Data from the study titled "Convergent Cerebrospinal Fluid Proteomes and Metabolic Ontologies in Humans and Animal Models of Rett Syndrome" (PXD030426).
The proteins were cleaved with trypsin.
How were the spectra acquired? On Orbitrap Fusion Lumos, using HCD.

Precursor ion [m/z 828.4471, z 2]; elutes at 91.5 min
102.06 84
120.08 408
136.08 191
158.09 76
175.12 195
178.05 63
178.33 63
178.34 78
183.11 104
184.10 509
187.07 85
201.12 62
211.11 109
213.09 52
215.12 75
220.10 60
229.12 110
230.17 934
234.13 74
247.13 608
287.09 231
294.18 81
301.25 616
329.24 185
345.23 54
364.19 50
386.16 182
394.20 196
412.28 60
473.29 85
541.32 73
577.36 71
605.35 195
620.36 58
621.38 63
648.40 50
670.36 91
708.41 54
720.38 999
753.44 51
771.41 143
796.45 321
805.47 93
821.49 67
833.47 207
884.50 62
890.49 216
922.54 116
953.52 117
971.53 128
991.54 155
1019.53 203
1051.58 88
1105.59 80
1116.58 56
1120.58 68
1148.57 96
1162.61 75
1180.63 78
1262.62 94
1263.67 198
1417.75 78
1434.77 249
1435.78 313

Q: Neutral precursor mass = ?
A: Multiplying (m/z − 1.00728) by 2 gives a neutral mass of 1654.880 Da.

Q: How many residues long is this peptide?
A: The peptide has 12 residues.

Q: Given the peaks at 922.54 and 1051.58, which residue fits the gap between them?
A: gap=129.04; residue=glutamate (E); residue mass=129.04

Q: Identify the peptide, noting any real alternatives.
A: (tmt)-VM(ox)EETLSYLLGR
Chance of being right: 0.99

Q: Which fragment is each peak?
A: Imm-E 102.06, Imm-Y 136.08, y1-NH3 158.09, y1 175.12, y2-NH3 215.12, whole tag 230.17, a1 301.25, b1 329.24, y3 345.23, b2-CH4SO 412.28, b3-CH4SO 541.32, y5 621.38, b4-CH4SO 670.36, y6 708.41, b5-CH4SO 771.41, precursor-CH4SO++ 796.45, y7 821.49, b6-CH4SO 884.50, y8 922.54, b7-CH4SO 971.53, y9 1051.58, y10-H2O 1162.61, y10 1180.63, y11-CH4SO 1263.67

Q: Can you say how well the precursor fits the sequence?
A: A theoretical m/z of 828.4474 puts the error at -0.4 ppm.